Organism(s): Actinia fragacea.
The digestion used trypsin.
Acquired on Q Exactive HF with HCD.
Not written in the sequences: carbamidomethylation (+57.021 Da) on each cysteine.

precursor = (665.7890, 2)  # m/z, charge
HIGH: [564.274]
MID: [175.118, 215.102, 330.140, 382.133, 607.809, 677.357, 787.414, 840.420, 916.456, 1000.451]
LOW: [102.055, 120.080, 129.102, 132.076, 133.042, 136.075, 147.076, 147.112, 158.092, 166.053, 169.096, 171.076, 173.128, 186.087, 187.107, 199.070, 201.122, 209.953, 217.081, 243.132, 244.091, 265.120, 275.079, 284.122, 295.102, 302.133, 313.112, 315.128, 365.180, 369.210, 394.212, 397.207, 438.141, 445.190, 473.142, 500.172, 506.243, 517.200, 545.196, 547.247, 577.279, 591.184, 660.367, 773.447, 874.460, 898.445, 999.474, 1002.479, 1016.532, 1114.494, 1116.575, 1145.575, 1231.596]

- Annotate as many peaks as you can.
  175.118 y1 +R | 564.274 y4 +PYE | 677.357 y5 +I | 840.420 y6 +Y | 1000.451 y7 +C | 1114.494 y8 +N | 217.081 b2 +ES | 158.092 y1-NH3 | 547.247 y4-NH3 | 199.070 b2-H2O | 313.112 b3-H2O | 473.142 b4-H2O | 102.055 a1 | 275.079 int. NC | 438.141 int. NCY | 133.042 imm(C(cam)) | 136.075 imm(Y)

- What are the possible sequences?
  1) ESNCYIPYER (almost certain)

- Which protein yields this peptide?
  Aconitate hydratase, mitochondrial (LOC116305965, A0A6P8IWQ4, Actinia tenebrosa), residues 38 to 47.

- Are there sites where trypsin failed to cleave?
  Count: 0.

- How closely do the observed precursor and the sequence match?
  Calculated m/z: 665.7903; error: -1.9 ppm.